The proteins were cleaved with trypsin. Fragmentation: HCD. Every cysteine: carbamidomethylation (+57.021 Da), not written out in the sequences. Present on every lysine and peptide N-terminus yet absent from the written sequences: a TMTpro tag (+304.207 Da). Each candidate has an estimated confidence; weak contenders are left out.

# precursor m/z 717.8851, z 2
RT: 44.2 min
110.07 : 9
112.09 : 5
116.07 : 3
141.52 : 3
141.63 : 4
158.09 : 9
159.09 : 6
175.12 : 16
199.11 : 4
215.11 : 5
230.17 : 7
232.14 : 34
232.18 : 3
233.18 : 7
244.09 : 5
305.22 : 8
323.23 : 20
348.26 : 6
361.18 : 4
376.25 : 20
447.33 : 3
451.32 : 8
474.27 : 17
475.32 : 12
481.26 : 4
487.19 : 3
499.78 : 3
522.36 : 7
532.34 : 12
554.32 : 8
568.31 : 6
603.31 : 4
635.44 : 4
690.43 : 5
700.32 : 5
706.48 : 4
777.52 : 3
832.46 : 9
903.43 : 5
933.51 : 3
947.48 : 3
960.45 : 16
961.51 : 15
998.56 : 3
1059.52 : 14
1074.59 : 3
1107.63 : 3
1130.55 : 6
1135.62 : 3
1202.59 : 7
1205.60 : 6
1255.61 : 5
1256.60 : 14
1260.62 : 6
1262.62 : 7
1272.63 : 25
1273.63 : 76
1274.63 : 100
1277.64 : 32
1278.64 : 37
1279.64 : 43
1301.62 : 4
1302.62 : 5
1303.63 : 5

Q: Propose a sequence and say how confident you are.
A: AVGWNELEGR
Certainty: high, 99%

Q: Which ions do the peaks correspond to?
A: y1 175.12, y2 232.14, y3 361.18, y4 474.27, y5 603.31, y7 903.43, y8 960.45, y9 1059.52, b1 376.25, b2 475.32, b3 532.34, b5 832.46, b6 961.51, b7 1074.59, y1-NH3 158.09, y2-NH3 215.11, y6-NH3 700.32, a1 348.26, a2 447.33, a6 933.51, GWNE internal 487.19, immonium R-NH3 112.09, immonium W 159.09, intact tag 305.22

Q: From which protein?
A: Pterin-4-alpha-carbinolamine dehydratase (PCBD1, P61457), residues 22 to 31.

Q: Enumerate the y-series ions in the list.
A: y1, y2, y3, y4, y5, y7, y8 and y9.

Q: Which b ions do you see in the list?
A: b1, b2, b3, b5, b6 and b7.